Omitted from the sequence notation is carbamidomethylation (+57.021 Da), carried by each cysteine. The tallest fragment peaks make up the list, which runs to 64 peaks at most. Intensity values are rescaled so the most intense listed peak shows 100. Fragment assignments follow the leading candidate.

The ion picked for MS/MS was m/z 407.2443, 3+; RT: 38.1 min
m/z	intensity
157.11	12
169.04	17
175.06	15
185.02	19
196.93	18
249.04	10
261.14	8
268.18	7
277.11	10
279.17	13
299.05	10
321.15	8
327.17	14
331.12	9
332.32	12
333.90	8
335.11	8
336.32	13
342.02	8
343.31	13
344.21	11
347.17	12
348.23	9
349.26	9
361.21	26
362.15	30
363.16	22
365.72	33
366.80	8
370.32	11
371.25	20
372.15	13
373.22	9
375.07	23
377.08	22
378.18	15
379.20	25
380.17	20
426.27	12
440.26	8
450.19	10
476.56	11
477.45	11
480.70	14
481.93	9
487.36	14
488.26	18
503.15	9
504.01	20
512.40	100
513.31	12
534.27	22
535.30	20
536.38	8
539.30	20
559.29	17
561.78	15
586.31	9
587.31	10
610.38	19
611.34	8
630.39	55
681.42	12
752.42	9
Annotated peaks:
y11^2 512.40
y5 or b6 539.30
y6 or b7 610.38
y12^2 561.78
b11^2 480.70
y9^2 426.27
y7 or b8 681.42
y8 752.42
y3 331.12
b6-H2O^2 261.14
y11^3 342.02
b3 268.18
Possible peptides:
* PVATVAAAHAALK | almost certain
Modifications: none
Molecular formula: C55H94N16O15
Monoisotopic mass: 1218.7085 Da
Precursor mass error: +2.1 ppm
Backbone bonds with an ion: 7 of 12
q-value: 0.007
Neutral mass: 1218.711 Da
Cleavage: one end was not made by the enzyme

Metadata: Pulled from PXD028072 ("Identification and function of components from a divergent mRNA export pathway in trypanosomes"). Sample origin: Trypanosoma cruzi Dm28c. Sample details: strain: Dm28c; treatment: pull-down bait TcSub2. enzyme=trypsin. Instrument for these spectra: LTQ Orbitrap XL ETD. Fragment m/z values are accurate only to about 0.5.